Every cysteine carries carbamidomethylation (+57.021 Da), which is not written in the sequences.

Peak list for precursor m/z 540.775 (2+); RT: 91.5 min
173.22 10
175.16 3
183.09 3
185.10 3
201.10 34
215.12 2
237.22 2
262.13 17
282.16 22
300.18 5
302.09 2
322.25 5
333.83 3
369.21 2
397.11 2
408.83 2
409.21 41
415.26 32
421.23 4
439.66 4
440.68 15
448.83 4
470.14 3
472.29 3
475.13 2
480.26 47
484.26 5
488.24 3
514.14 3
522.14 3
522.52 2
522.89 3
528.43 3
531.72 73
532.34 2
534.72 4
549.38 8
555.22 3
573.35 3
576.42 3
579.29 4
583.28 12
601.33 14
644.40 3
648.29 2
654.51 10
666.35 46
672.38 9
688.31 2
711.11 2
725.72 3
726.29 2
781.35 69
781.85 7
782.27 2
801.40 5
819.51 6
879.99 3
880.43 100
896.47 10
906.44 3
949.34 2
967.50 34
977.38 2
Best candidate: ISVDWAFSR
Confidence: 0.99
Also possible: none in contention
Formula: C50H73N13O14 | Monoisotopic mass: 1079.5400 Da | Order taken from the database: none
Fragment assignments: 173.22 a2 | 175.16 y1 | 183.09 b2-H2O | 201.10 b2 | 262.13 y2 | 282.16 b3-H2O | 300.18 b3 | 409.21 y3 | 415.26 b4 | 440.68 y7++ | 480.26 y4 | 484.26 y8++ | 531.72 parent-H2O++ | 573.35 a5 | 583.28 b5-H2O | 601.33 b5 | 648.29 y5-H2O | 666.35 y5 | 672.38 b6 | 781.35 y6 | 801.40 b7-H2O | 819.51 b7 | 880.43 y7 | 906.44 b8 | 967.50 y8

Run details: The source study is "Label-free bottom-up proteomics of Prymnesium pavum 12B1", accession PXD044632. The origin of the sample is Prymnesium parvum. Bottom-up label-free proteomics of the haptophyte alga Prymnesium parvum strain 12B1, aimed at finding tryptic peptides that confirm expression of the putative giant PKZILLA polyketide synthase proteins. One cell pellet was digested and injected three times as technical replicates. Sample conditions: strain: 12B1; material: lyophilized cell pellet; extract: tryptic peptides (urea/SDS lysate). Proteolysis: trypsin. MS instrument: Orbitrap Fusion | fragmentation: CID. The fragment scans are low resolution (about ±0.5 m/z).